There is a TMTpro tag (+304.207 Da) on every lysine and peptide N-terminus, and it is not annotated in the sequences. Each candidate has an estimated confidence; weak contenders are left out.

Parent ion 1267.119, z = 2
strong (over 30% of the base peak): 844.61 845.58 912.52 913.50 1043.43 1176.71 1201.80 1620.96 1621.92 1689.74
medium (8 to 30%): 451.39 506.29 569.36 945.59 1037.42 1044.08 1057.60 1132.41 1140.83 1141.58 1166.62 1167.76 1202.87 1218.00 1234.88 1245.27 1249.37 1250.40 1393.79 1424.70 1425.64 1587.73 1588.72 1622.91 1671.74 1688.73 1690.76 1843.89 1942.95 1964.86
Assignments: no assignments
Likeliest peptide: unassigned

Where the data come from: Sampled organism(s): Homo sapiens. HEK293T cells were subjected to Torin1 treatment or withdrawal of single amino acids, and newly synthesized proteins were labelled with azidohomoalanine, enriched on streptavidin and quantified by TMTpro 16plex. Experimental condition: strain: HEK293T; material: cultured cells; extract: AHA-labelled newly synthesized proteins, streptavidin enrichment. Enzymatic digestion was performed using trypsin. Spectra were acquired by CID fragmentation; the instrument was Orbitrap Fusion Lumos. Fragment tolerance: 0.5 m/z.